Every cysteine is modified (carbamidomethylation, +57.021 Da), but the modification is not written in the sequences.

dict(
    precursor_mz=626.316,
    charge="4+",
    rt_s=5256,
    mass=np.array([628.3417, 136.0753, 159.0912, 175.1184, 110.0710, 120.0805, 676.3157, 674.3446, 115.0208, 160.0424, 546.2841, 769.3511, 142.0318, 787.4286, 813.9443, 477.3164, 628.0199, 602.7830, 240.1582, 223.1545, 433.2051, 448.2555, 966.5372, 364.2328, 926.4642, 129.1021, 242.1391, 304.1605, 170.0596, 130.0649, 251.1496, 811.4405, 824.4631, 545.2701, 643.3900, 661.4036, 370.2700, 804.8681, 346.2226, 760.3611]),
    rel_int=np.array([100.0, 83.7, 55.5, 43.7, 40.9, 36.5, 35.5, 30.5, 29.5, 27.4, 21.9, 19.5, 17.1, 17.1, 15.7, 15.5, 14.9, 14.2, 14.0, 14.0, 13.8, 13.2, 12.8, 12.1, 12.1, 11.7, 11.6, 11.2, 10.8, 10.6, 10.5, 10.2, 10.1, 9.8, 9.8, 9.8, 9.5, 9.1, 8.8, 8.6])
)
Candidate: HIIIPSYAAWFDYNSVHAIER [confident]
Mods: none | Monoisotopic mass: 2501.2492 Da | Share of listed intensity explained: 47% | Taxon: Homo sapiens | Measured neutral mass: 2501.235 Da
Peak assignments: y1 = 175.1184, y2 = 304.1605, y6(3+) = 242.1391, y7 = 811.4405, b2 = 251.1496, b3 = 364.2328, b4 = 477.3164, b6 = 661.4036, b7 = 824.4631, b8(2+) = 448.2555, b9 = 966.5372, b3-18 = 346.2226, b6-18 = 643.3900, a2 = 223.1545, imm. H = 110.0710, imm. F = 120.0805, imm. Y = 136.0753, imm. W = 159.0912

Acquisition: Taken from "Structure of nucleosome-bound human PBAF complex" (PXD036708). Species of origin: Homo sapiens. Structural study of the recombinant 13-subunit human PBAF chromatin remodeling complex bound to an in vitro acetylated nucleosome in the ADP-BeF3 state. Cross-linking mass spectrometry of the PBAF-nucleosome complex supported cryo-EM model building; the three runs are repeat injections of one cross-linked sample. Sample details: strain: Expi293F; material: purified recombinant PBAF complex bound to acetylated nucleosome; treatment: DSS cross-linking with ADP-BeF3. Protease for the digest: trypsin. Fragmentation was carried out by HCD, with Q Exactive as the instrument.